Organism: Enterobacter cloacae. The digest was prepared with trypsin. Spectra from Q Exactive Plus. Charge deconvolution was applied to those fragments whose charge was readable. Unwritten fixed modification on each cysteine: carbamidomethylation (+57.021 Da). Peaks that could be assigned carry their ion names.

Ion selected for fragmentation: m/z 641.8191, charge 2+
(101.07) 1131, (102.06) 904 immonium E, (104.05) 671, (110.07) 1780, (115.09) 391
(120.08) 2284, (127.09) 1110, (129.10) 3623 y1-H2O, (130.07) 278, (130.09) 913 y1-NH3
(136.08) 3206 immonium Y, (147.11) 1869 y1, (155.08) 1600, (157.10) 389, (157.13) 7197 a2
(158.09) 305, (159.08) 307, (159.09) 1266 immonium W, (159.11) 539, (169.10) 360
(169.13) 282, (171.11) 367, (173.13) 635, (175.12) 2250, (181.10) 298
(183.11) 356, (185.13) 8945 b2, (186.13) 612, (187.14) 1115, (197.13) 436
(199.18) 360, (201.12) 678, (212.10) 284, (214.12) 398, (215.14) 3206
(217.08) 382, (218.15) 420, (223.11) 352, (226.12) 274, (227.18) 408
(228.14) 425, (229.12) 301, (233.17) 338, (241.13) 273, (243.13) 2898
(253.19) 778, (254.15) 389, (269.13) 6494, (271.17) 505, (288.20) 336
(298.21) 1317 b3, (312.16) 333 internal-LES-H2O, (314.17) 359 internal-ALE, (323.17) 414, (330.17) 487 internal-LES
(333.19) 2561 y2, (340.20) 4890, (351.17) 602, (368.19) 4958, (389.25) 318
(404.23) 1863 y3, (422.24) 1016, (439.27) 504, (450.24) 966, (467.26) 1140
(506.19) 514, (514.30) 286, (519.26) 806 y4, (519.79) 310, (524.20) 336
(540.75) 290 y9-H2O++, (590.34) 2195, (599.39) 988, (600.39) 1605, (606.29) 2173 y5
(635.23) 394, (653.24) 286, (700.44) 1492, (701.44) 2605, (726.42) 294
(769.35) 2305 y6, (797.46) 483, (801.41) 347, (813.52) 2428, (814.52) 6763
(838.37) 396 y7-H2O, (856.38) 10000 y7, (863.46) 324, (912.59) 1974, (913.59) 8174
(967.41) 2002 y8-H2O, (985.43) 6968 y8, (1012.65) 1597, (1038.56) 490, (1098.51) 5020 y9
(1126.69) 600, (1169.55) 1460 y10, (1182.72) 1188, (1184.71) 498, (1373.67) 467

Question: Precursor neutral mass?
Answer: Subtract 1.00728 from the m/z and multiply the result by 2: 1281.624 Da.

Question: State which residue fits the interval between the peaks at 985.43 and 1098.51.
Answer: Taking the difference yields 113.08, in agreement with leucine or isoleucine (L/I), residue mass 113.08.

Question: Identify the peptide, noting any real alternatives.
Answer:
1. LALESYSDAWK (high, 99%)

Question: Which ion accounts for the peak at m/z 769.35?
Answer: The ion y6 accounts for m/z 769.35: the last 6 residues (YSDAWK), charge 1+.